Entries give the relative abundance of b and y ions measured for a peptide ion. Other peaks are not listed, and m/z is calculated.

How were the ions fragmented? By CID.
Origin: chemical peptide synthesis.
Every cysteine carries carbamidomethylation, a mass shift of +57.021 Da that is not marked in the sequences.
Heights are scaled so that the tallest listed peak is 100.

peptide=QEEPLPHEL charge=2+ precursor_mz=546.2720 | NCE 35
258.108 8 b2+
353.200 54 y6++
387.151 17 b3+
398.203 4 y3+
417.721 4 y7++
480.725 25 b8++
482.243 71 y8++
495.256 100 y4+
597.288 8 b5+
608.340 8 y5+
705.393 62 y6+
831.400 8 b7+
834.436 8 y7+

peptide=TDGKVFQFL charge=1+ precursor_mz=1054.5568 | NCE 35
402.198 7 b4+
407.229 1 y3+
501.267 31 b5+
554.297 4 y4+
648.335 54 b6+
653.366 2 y5+
776.394 65 b7+
781.461 4 y6+
838.482 86 y7+
923.462 100 b8+
953.509 1 y8+

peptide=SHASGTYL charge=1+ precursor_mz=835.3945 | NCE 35
295.165 3 y2+
296.135 19 b3+
383.167 10 b4+
440.189 8 b5+
540.266 6 y5+
541.237 53 b6+
611.304 24 y6+
704.300 100 b7+
748.362 3 y7+

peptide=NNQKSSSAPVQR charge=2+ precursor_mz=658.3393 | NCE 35
229.093 6 b2+
303.178 4 y2+
329.188 1 y6++
357.152 16 b3+
373.675 2 b7++
402.246 3 y3+
457.720 1 b9++
480.267 5 y9++
485.247 5 b4+
499.299 47 y4+
544.296 9 y10++
570.336 20 y5+
571.283 5 b11++
572.279 13 b5+
601.318 15 y11++
744.400 30 y7+
746.343 4 b7+
817.380 10 b8+
831.432 100 y8+
914.433 2 b9+
959.527 32 y9+
1013.501 3 b10+
1087.585 5 y10+
1141.560 5 b11+

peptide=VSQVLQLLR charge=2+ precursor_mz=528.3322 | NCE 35
175.119 22 y1+
187.108 5 b2+
288.203 57 y2+
315.166 25 b3+
321.719 1 y5++
401.287 35 y3+
414.235 45 b4+
435.282 58 y7++
478.798 21 y8++
642.430 100 y5+
655.377 18 b6+
741.498 59 y6+
768.461 44 b7+
869.557 21 y7+
881.545 44 b8+
956.589 6 y8+

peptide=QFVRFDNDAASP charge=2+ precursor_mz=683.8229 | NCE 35
203.103 2 y2+
547.257 2 b9++
574.247 6 y6+
582.775 9 b10++
626.291 100 b11++
1022.469 1 b8+
1093.506 2 b9+
1164.543 13 b10+
1251.575 10 b11+

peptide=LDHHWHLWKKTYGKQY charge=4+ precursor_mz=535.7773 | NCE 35
182.081 7 y1+
183.592 4 b3++
229.118 5 b2+
310.140 5 y2+
329.663 2 y5++
345.161 2 b5++
366.177 5 b3+
380.187 5 y6++
413.691 9 b6++
438.235 4 y3+
438.912 15 y10+++
444.235 9 y7++
461.247 65 b10+++
470.233 20 b7++
484.598 25 y11+++
495.256 24 y4+
503.236 13 b4+
508.282 5 y8++
546.624 33 y12+++
549.284 7 b12+++
563.273 5 b8++
568.292 5 b13+++
592.311 40 y13+++
601.322 40 y9++
610.990 13 b14+++
627.320 9 b9++
637.997 100 y14+++
653.676 44 b15+++
657.864 27 y10++
658.320 58 y5+
676.339 42 y15+++
689.315 5 b5+
691.367 18 b10++
726.393 11 y11++
741.891 5 b11++
759.367 16 y6+
819.433 5 y12++
826.374 5 b6+
887.462 5 y7+
915.981 4 b14++

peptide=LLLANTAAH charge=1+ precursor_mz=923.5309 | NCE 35
298.151 17 y3+
340.259 7 b3+
399.199 30 y4+
411.297 13 b4+
513.242 43 y5+
525.340 40 b5+
584.279 73 y6+
626.387 20 b6+
697.424 100 b7+
768.461 77 b8+
810.447 10 y8+

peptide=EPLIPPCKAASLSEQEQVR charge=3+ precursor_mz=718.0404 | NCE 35
453.271 3 b4+
531.289 3 y4+
573.791 1 y10++
659.347 3 y5+
673.357 1 y12++
682.866 1 b13++
788.390 3 y6+
801.899 1 y14++
807.407 1 b7+
850.425 100 y15++
875.422 6 y7+
906.967 2 y16++
963.509 1 y17++
989.501 3 b18++